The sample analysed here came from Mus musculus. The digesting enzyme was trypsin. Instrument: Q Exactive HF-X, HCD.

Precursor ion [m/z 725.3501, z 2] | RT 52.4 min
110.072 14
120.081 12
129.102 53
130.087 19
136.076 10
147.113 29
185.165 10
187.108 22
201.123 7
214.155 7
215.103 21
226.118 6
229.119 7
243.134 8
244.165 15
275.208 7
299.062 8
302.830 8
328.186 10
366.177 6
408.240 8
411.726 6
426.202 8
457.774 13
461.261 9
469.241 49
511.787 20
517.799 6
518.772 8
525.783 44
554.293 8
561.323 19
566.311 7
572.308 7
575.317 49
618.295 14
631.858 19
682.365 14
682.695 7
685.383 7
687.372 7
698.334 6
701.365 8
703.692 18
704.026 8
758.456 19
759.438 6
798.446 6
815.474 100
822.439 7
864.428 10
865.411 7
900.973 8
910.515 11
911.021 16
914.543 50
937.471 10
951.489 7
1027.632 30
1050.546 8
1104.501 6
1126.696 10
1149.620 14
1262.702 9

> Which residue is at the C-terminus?
It is lysine (K).

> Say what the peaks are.
147.113: y1, 275.208: y2, 426.202: y3, 554.293: y4, 701.365: y5, 864.428: y6, 215.103: b2, 328.186: b3, 129.102: y1-H2O, 130.087: y1-NH3, 1104.501: y8-H2O, 187.108: a2, 120.081: imm F, 136.076: imm Y

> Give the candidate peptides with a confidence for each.
DVIEEYFKC[Trioxidation]KK, good, 90%

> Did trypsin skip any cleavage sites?
Missed after K8 and K10; count 2.